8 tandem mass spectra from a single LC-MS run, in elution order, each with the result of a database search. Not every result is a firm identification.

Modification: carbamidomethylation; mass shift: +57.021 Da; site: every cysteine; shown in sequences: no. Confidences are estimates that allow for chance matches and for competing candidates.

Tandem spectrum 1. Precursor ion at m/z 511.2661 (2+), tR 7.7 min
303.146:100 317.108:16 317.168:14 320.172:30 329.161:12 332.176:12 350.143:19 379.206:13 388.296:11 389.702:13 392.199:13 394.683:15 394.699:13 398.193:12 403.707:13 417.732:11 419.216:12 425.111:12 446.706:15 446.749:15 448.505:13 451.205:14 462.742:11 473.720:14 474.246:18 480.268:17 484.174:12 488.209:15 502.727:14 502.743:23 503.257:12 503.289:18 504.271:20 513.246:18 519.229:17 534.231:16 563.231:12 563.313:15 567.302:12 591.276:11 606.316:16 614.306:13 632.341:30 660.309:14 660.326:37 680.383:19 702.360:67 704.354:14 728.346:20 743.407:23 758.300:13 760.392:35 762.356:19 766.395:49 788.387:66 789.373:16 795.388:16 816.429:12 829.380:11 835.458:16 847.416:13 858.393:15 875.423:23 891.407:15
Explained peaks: {"y6": 702.360, "b2 +YR": 320.172, "b4 +PG": 474.246, "b5 +W": 660.326, "b6 +Q": 788.387, "b6 2+": 394.699, "b7 +S": 875.423, "b2-NH3": 303.146, "b7-NH3": 858.393, "a6": 760.392, "parent-NH3 2+": 502.743}
Leading candidate: YRPGWQSK (prob. 60%)

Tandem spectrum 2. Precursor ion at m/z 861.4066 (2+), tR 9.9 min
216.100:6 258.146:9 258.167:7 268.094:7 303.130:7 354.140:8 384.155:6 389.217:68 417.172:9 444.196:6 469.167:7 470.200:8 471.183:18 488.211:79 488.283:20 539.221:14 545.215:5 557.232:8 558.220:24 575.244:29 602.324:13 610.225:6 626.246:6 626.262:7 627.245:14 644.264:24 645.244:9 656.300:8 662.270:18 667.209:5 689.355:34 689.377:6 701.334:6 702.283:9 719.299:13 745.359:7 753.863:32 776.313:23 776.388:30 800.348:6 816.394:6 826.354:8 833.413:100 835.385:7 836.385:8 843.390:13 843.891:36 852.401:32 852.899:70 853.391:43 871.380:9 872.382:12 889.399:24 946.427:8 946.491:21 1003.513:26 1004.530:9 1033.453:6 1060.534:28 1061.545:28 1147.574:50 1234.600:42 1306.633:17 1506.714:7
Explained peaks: {"y7": 946.491, "y8 +N": 1060.534, "y9 +S": 1147.574, "y10 +S": 1234.600, "b4": 417.172, "b5 +A": 488.211, "b6 +S": 575.244, "b7 +S": 662.270, "b8 +N": 776.313, "b5-H2O": 470.200, "b6-H2O": 557.232, "b7-H2O": 644.264, "parent-H2O 2+": 852.401, "parent-NH3 2+": 852.899, "y8 M+1": 1061.545}
Leading candidate: MLGDASSNVHMQYLR (prob. 40%)

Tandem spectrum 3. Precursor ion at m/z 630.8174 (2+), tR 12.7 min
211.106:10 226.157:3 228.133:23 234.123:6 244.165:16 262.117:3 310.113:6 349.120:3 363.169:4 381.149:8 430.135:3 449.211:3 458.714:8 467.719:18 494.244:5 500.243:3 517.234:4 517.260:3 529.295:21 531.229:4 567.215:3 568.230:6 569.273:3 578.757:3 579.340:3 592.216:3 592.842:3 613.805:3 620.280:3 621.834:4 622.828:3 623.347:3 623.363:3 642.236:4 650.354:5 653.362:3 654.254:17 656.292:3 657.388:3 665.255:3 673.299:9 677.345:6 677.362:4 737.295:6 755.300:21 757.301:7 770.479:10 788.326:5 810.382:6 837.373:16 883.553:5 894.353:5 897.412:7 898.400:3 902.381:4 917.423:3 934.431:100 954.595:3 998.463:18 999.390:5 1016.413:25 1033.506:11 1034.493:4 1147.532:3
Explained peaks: {"y6": 677.345, "y7 +C": 837.373, "y8 +P": 934.431, "y8 2+": 467.719, "y9 +V": 1033.506, "y9 2+": 517.260, "y10 +N": 1147.532, "b2 +LN": 228.133, "b9 2+": 500.243, "y8-H2O 2+": 458.714, "b2-NH3": 211.106, "PCGTEK internal": 673.299}
Leading candidate: LNVPCGTEKDK (prob. 95%)
Error: +1.8 ppm

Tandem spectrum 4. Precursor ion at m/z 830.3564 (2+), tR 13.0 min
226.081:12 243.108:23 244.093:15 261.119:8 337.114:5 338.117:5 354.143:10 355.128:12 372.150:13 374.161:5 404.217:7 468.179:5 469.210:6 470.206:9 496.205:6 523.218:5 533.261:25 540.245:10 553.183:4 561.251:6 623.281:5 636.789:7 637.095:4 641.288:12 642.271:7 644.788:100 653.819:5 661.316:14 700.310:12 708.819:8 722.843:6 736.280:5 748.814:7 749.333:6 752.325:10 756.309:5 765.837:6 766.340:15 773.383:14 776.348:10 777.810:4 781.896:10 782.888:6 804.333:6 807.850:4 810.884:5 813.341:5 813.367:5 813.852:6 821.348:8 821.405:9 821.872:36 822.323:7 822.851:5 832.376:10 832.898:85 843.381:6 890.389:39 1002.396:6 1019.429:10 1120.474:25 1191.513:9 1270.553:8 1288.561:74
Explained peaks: {"y4": 540.245, "y5 +T": 641.288, "y7 +TT": 843.381, "b8": 1019.429, "b9 +T": 1120.474, "y4-NH3": 523.218, "y5-H2O": 623.281, "y8-H2O 2+": 470.206, "b8-NH3": 1002.396, "parent-H2O 2+": 821.348}
Leading candidate: HECLYNTTTSDYR (prob. 35%)

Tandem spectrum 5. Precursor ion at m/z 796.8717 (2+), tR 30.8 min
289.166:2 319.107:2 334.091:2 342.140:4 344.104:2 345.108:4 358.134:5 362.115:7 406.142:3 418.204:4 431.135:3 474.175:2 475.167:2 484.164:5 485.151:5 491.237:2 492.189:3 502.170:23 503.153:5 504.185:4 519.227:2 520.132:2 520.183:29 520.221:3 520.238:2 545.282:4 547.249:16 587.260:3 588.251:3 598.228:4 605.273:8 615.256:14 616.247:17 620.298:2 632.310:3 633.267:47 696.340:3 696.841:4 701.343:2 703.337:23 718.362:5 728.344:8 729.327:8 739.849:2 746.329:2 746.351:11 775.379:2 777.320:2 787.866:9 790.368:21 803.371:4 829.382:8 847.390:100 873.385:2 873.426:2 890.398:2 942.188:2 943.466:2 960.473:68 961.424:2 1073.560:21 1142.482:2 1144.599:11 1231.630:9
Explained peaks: -
Leading candidate: unassigned

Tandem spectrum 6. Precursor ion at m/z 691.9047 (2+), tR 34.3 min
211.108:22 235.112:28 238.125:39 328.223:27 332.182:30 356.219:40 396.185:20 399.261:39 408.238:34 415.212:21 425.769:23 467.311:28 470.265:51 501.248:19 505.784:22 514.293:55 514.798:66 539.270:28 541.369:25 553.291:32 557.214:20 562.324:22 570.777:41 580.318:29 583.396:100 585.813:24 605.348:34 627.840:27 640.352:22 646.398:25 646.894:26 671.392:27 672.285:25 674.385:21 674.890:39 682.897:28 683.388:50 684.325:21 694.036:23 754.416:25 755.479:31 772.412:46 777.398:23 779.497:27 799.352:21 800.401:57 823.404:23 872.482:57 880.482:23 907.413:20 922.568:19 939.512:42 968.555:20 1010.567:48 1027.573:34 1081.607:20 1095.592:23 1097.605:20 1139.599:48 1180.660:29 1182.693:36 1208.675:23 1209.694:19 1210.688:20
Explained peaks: {"y5": 583.396, "y9": 1027.573, "y9 2+": 514.293, "b3 +LIE": 356.219, "b7": 800.401, "b9 2+ +PL": 505.784, "b11 +VV": 1208.675, "y7-NH3": 779.497, "y8-NH3": 939.512, "y8-NH3 2+": 470.265, "y9-NH3": 1010.567, "y10-NH3": 1139.599, "a3": 328.223, "a7": 772.412, "parent-H2O 2+": 682.897, "parent-NH3 2+": 683.388, "y9 2+ M+1": 514.798}
Leading candidate: LIEACGRPLVVR (prob. 50%)

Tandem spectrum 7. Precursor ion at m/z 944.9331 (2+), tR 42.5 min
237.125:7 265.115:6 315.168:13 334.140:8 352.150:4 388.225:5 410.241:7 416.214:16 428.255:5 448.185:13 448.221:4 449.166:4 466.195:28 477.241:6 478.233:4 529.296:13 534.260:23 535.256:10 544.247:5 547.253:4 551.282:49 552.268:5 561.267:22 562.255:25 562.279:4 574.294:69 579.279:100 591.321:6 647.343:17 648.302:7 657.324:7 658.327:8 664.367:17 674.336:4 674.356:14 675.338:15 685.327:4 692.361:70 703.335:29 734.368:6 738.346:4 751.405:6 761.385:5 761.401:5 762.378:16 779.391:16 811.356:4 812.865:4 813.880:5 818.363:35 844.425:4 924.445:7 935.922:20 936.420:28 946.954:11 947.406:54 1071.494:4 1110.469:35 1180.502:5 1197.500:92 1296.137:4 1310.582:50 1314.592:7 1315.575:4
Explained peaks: -
Leading candidate: unassigned

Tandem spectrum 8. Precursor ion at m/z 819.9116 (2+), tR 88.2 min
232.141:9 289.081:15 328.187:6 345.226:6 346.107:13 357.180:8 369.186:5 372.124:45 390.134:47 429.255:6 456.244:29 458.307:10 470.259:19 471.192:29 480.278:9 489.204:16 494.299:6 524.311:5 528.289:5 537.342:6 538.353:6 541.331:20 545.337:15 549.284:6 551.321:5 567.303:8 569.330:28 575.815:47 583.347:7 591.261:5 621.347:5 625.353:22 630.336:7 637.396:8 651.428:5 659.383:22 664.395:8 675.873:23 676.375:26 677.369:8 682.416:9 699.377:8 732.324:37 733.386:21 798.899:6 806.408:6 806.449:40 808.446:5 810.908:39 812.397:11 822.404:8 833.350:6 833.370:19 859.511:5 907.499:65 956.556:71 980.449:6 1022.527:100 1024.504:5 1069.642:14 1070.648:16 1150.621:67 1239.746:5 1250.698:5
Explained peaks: {"y5": 659.383, "y6 +F": 806.449, "y8 +SE": 1022.527, "y9 +K": 1150.621, "y9 2+": 575.815, "b8": 833.370, "b9 +F": 980.449, "y9-NH3 2+": 567.303, "parent-H2O 2+": 810.908, "ENI internal": 357.180}
Leading candidate: GQGVM[+15.9949]KSEFENIRK (prob. 30%)
Further peaks fit a co-eluting peptide: LVDAGIIPVLVQLCK, 2+, precursor 819.49. Ions: b3 328.187, b5 456.244, b6 569.330, b7 682.416, y7 859.511, y8 956.556, y9 1069.642, y11 1239.746

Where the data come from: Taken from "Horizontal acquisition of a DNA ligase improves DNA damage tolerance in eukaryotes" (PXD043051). Sampled organism(s): Adineta vaga. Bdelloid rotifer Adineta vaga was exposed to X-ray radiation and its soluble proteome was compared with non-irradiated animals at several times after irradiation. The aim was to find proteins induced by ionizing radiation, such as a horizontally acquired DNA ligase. Conditions of this sample: material: whole animal soluble protein extract. The peptides result from digestion with trypsin. MS used: timsTOF Pro.